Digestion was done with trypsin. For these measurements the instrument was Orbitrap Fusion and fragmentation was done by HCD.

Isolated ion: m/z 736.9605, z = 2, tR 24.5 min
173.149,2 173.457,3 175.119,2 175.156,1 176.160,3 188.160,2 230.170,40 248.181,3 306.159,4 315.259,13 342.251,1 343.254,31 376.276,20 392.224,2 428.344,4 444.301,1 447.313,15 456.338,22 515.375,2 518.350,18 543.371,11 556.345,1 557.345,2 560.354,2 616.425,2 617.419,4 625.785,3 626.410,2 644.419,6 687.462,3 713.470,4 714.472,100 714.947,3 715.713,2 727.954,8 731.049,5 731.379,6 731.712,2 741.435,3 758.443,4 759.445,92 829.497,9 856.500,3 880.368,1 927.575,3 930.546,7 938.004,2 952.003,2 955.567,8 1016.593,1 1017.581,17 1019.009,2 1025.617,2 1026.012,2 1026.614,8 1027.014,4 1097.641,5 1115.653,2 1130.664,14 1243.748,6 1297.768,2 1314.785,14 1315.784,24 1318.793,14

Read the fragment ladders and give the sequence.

The 2+ precursor ion, m/z 736.9605, has neutral mass 1471.906 Da.

Take water plus a proton (19.018) as the start and read the y series from the C-terminus:
y1 376.276: +357.258 = K(+229.16)
y2 447.313: +71.037 = A
y3 518.350: +71.037 = A
y4 617.419: +99.069 = V
y5 714.472: +97.053 = P
y6 829.497: +115.025 = D
y7 930.546: +101.049 = T
y8 1017.581: +87.035 = S
y9 1130.664: +113.083 = L/I
Gap between the last y ion and the whole peptide (MH+): 342.25 = L/I with the terminal +229.16

b ladder as read from the N-terminus, with a proton (1.007) as the base:
b1 343.254: +342.247 = L/I with the terminal +229.16
b2 456.338: +113.084 = L/I
b3 543.371: +87.033 = S
b4 644.419: +101.048 = T
b5 759.445: +115.026 = D
b6 856.500: +97.055 = P
b7 955.567: +99.067 = V
b9 1097.641: +142.074 = maybe A + A
MH+ less water exceeds the last b ion by 357.26, corresponding to K(+229.16)

Peptide matched to the spectrum: [TMT6plex]-LLSTDPVAAK[TMT6plex], computed mass 1471.902 Da. These steps cannot tell L from I.

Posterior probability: 0.99
Assignments:
whole tag	230.170
a1	315.259
b1	343.254
y1	376.276
a2	428.344
y2	447.313
b2	456.338
a3	515.375
y3	518.350
b3	543.371
a4	616.425
y4	617.419
b4-H2O	626.410
b4	644.419
y5	714.472
p-H2O++	727.954
b5-H2O	741.435
b5	759.445
y6	829.497
b6	856.500
a7	927.575
y7	930.546
b7	955.567
y8	1017.581
b9	1097.641
y9	1130.664